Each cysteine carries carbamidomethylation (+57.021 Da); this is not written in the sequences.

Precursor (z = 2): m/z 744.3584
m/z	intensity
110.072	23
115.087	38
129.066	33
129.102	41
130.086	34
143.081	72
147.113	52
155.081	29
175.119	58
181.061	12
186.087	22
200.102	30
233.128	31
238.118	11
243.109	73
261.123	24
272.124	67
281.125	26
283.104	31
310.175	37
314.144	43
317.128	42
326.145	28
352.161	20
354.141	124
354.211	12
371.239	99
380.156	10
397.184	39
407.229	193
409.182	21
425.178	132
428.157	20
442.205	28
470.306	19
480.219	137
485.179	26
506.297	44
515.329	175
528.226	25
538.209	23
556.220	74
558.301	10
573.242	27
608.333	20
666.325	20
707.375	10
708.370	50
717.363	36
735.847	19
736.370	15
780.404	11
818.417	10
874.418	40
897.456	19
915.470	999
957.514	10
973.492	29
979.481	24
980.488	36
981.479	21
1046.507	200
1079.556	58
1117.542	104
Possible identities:
#1 GAAGNAMPTSCVPVR	secure, 99%
Mods: only the fixed ones | Precursor mass error: +0.1 ppm | Intensity explained: 60% | Specificity: one end was not made by the enzyme | Residues the ladder does not order: G1-A2, G4-N5, S10-C11, P13-V14
Fragment annotation:
- internal AA-CO, 115.087
- b_2, 129.066
- internal AA, 143.081
- y_1, 175.119
- internal NA, 186.087
- b_3, 200.102
- internal AGN, 243.109
- internal AAGN, 314.144
- internal NAM, 317.128
- b_5-NH3, 354.141
- y_3-NH3, 354.211
- y_3, 371.239
- b_6-NH3, 425.178
- b_6, 442.205
- y_4, 470.306
- b_7-NH3, 556.220
- b_7, 573.242
- y_6, 717.363
- p-NH3^2+, 735.847
- y_7, 818.417
- y_8-H2O, 897.456
- y_8, 915.470
- y_9, 1046.507
- y_10, 1117.542

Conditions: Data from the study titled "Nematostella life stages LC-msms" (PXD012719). The biological material was derived from Nematostella vectensis. The proteins were cleaved with trypsin. Spectrometer: Q Exactive. Processing: isotope clusters collapsed and converted to charge 1; other peaks left as measured.